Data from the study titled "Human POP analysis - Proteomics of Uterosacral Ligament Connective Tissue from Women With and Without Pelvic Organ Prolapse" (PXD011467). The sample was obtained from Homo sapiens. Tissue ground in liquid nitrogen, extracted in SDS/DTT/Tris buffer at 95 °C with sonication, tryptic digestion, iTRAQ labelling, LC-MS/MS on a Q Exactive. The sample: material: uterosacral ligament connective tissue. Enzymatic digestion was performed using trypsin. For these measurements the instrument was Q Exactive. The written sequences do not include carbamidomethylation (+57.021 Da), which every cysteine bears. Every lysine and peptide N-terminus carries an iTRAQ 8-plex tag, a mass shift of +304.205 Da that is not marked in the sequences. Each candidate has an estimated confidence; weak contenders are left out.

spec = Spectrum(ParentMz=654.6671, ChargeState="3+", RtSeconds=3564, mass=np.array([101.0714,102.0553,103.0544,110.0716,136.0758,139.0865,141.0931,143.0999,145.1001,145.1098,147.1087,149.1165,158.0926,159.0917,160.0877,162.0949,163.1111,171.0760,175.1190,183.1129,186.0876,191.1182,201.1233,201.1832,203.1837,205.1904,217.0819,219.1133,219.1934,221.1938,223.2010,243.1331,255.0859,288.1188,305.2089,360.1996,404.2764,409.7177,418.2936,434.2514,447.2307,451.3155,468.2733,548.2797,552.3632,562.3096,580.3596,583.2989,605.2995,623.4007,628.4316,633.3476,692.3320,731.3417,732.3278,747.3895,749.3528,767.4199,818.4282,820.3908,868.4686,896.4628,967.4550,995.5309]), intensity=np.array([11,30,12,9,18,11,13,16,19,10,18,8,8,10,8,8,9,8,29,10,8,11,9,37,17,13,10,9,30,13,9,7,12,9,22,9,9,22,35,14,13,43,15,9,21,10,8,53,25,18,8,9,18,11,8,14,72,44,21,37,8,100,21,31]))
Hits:
  YDALEVFAGSGTSGQR, high
PTMs: only the fixed ones
Calculated monoisotopic mass: 1960.9797 Da
Precursor mass error: -0.1 ppm
Bond coverage: 13 of 15
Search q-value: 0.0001
From protein: Procollagen C-endopeptidase enhancer 1 (PCOLCE, Q15113)
Protein positions: 92-107
Neutral mass: 1960.979 Da
Annotation:
m/z 175.12: y1
m/z 360.20: y3
m/z 447.23: y4
m/z 548.28: y5
m/z 605.30: y6
m/z 692.33: y7
m/z 749.35: y8
m/z 820.39: y9
m/z 967.46: y10
m/z 468.27: b1
m/z 583.30: b2
m/z 767.42: b4
m/z 896.46: b5
m/z 995.53: b6
m/z 158.09: y1-NH3
m/z 731.34: y8-H2O
m/z 732.33: y8-NH3
m/z 868.47: a5
m/z 186.09: internal-GQ
m/z 191.12: internal-FA-CO
m/z 219.11: internal-FA
m/z 243.13: internal-LE
m/z 101.07: immonium Q
m/z 102.06: immonium E
m/z 136.08: immonium Y